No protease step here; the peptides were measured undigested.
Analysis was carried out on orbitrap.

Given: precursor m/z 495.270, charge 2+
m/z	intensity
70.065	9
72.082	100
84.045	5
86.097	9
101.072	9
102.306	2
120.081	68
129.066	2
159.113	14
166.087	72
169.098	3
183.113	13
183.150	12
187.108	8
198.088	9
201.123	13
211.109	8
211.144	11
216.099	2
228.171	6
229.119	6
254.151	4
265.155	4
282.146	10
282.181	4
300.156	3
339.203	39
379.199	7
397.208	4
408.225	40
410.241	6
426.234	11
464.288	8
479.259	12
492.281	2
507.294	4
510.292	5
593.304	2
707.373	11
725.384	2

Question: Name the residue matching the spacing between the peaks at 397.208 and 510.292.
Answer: A residue mass of 113.084, that of leucine or isoleucine (L/I), matches the observed gap of 113.084.

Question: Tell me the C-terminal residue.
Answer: That is phenylalanine (F).

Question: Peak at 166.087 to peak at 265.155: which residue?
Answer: It works out to 99.068, which fits valine (V) (residue mass 99.068).

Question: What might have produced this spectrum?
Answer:
1) EVAPLQSVF	0.99

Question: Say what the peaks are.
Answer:
imm V	72.08
y1	166.09
imm F	120.08
internal PLQ	339.20
internal SV-28	159.11
a2	201.12
internal PL-28	183.15
b7-18	707.37
internal PLQS	426.23
internal PL	211.14
b3-18	282.15
imm L/I	86.10
imm Q	101.07
imm P	70.07
internal QS-18	198.09
internal SV	187.11
b2-18	211.11
b4-18	379.20
internal APLQ	410.24
b2	229.12
b5	510.29
imm E-18	84.05
y2	265.16
internal APL	282.18
b4	397.21
b3	300.16
internal AP	169.10
b7	725.38
b5-18	492.28
internal QS	216.10

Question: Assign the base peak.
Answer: m/z 72.082: imm V, the immonium ion of valine.

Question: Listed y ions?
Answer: y1 and y2.